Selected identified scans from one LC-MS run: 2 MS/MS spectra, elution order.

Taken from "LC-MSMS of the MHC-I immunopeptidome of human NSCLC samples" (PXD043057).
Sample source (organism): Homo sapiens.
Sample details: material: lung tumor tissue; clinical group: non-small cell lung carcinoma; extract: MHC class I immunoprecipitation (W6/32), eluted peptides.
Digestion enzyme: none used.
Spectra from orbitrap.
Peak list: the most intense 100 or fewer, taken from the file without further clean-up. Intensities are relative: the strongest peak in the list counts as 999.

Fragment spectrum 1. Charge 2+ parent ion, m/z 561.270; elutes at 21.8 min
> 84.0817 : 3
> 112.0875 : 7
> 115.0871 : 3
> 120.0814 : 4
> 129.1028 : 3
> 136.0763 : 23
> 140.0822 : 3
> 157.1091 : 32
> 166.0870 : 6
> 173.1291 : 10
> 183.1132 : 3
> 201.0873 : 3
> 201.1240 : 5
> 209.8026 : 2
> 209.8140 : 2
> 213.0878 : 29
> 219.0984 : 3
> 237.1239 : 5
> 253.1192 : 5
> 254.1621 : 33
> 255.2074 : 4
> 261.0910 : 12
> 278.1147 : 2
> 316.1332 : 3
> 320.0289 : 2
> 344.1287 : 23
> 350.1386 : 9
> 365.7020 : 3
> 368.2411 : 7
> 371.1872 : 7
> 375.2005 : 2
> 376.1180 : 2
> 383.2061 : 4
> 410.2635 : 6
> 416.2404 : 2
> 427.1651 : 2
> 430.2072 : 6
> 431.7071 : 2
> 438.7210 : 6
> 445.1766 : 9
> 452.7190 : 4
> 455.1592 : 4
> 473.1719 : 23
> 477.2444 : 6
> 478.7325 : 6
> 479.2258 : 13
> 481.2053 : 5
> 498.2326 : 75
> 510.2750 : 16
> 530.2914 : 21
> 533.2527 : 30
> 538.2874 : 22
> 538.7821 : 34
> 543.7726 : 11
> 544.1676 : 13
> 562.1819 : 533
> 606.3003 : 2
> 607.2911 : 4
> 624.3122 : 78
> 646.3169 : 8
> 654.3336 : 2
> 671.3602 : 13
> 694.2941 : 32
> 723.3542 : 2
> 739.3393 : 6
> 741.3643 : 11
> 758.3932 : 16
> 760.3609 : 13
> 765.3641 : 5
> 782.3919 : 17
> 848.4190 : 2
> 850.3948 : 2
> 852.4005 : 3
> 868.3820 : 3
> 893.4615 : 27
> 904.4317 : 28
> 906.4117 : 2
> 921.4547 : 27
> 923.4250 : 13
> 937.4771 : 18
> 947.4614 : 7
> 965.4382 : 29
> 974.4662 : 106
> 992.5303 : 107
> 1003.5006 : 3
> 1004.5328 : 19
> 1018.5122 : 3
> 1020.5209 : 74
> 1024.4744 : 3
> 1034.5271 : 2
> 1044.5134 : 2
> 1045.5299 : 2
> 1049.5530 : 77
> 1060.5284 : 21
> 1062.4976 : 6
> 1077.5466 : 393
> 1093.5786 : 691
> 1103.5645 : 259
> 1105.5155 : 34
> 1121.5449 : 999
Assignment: RPEDQRSSF
Estimated probability: 0.90
Could also be: -
Calculated mass: 1120.5261 Da
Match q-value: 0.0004
Protein: BLOC-2 complex member HPS5 (HPS5, Q9UPZ3)
Fragment ions:
112.0875  immonium R-NH3
120.0814  immonium F
166.0870  y(1)
253.1192  y(2)
254.1621  b(2)
383.2061  b(3)
478.7325  b(8)(2+)
479.2258  y(4)-NH3
481.2053  b(4)-NH3
498.2326  b(4)
606.3003  y(5)-H2O
607.2911  y(5)-NH3
624.3122  y(5)
739.3393  y(6)
765.3641  b(6)-NH3
782.3919  b(6)
852.4005  b(7)-NH3
868.3820  y(7)
965.4382  y(8)
1121.5449  parent

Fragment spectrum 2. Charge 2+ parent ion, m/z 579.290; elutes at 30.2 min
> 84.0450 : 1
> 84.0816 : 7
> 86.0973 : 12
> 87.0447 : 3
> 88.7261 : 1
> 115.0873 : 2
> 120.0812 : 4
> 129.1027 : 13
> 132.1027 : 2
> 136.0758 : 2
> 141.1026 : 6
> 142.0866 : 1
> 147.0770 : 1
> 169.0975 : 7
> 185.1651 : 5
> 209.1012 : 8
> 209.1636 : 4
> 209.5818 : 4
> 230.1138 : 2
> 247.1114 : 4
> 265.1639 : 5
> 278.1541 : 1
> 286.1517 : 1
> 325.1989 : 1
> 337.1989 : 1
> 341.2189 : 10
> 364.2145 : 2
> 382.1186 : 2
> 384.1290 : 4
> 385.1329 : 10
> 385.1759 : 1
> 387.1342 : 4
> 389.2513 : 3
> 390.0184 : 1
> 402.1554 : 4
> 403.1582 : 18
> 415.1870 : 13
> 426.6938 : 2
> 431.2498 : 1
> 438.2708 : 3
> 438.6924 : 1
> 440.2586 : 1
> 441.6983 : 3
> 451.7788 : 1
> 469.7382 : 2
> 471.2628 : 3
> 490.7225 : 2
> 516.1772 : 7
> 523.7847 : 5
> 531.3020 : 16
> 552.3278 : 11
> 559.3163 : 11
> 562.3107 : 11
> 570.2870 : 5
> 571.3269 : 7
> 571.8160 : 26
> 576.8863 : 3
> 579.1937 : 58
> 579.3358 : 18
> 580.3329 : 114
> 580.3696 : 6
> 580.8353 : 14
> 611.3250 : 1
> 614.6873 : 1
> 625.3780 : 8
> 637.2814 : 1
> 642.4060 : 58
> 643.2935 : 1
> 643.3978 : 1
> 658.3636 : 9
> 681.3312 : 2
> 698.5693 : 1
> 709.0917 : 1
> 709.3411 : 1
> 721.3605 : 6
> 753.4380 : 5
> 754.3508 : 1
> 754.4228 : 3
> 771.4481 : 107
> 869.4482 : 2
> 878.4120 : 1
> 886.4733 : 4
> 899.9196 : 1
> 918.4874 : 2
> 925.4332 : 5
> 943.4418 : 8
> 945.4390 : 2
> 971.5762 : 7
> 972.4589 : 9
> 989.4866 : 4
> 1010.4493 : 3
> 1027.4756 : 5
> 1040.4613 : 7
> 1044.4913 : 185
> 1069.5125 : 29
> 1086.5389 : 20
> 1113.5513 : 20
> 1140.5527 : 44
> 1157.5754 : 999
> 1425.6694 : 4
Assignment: APCDEPRRTL
Estimated probability: 0.90
Could also be: -
Calculated mass: 1156.5659 Da
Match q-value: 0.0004
Protein: Tensin-4 (TNS4, Q8IZW8)
Fragment ions:
84.0450  immonium E-H2O
86.0973  immonium L/I
132.1027  y(1)
141.1026  a(2)
169.0975  b(2)
385.1759  b(7)(2+)
387.1342  b(4)
389.2513  y(3)
516.1772  b(5)
570.2870  parent-H2O(2+)
625.3780  y(5)-NH3
642.4060  y(5)
753.4380  y(6)-H2O
754.4228  y(6)-NH3
771.4481  y(6)
869.4482  y(7)-NH3
886.4733  y(7)
925.4332  b(8)
972.4589  y(8)-NH3
989.4866  y(8)
1069.5125  y(9)-NH3
1086.5389  y(9)
1157.5754  parent